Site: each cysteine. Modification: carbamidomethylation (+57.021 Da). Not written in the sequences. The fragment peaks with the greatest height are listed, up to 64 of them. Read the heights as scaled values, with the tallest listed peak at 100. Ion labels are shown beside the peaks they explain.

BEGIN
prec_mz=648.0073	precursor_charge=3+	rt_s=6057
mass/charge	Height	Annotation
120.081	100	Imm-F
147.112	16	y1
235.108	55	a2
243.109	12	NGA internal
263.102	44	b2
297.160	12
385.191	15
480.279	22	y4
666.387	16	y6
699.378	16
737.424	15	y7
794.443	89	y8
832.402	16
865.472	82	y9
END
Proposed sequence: DFINGAVGGFVAGASVLGYK - 90%
Mass error: +0.2 ppm
Share of listed intensity explained: 88%
Measured neutral mass: 1941.000 Da
Stretches of unproven order: D1-F2, I3-V11, S15-V16, L17-Y19

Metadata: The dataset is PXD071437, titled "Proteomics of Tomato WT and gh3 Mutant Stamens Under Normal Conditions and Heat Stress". Sampled organism(s): Solanum lycopersicum. Experimental condition: strain: Micro-Tom; material: stamens from 10 mm floral buds. Proteolysis: trypsin. Run on Q Exactive.